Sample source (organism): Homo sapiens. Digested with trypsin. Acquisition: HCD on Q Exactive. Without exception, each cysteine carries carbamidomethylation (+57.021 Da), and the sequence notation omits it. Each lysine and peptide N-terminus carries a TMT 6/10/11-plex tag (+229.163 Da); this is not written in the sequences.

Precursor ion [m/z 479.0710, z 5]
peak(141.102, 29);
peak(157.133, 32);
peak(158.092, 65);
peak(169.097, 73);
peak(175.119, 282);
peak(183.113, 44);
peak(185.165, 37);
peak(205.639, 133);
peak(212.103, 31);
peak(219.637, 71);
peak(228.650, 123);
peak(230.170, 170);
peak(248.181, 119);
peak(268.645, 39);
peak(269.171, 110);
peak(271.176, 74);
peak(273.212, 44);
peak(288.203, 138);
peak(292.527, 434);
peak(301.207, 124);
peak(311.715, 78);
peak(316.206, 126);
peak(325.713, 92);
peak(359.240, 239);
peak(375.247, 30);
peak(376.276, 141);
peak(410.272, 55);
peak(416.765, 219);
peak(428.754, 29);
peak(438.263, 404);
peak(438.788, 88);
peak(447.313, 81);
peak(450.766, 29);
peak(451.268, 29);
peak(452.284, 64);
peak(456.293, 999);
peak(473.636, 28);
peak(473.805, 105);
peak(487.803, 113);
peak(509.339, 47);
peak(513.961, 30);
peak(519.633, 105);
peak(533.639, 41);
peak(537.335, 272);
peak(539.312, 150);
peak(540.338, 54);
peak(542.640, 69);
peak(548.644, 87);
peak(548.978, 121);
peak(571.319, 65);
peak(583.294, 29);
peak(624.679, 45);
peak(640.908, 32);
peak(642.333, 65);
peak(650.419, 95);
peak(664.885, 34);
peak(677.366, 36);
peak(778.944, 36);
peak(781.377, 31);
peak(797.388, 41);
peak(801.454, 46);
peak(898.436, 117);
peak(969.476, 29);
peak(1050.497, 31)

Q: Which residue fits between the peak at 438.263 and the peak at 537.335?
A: The residue matching the gap of 99.072 is valine (V), residue mass 99.068.

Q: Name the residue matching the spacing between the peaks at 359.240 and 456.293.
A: Subtraction gives 97.053, which matches the residue mass of proline (P) (97.053).

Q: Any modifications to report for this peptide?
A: Yes. On the peptide: oxidation on M6.

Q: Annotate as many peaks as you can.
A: 175.119 is y1 | 288.203 is y2 | 359.240 is y3 | 456.293 is y4 | 228.650 is y4^2 | 571.319 is y5 | 677.366 is y12^2 | 301.207 is b1 | 438.263 is b2 | 219.637 is b2^2 | 537.335 is b3 | 269.171 is b3^2 | 650.419 is b4 | 325.713 is b4^2 | 375.247 is b5^2 | 158.092 is y1-NH3 | 271.176 is y2-NH3 | 273.212 is a1 | 410.272 is a2 | 509.339 is a3 | 141.102 is internal PA-CO | 169.097 is internal PA | 212.103 is internal PN | 230.170 is whole tag

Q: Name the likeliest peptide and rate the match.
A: AHVIVM(+15.99)AATNRPNSIDPALR - highly likely, 90%

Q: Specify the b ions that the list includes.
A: b1, b2, b3, b4 and b5.

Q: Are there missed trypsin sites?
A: No missed cleavages.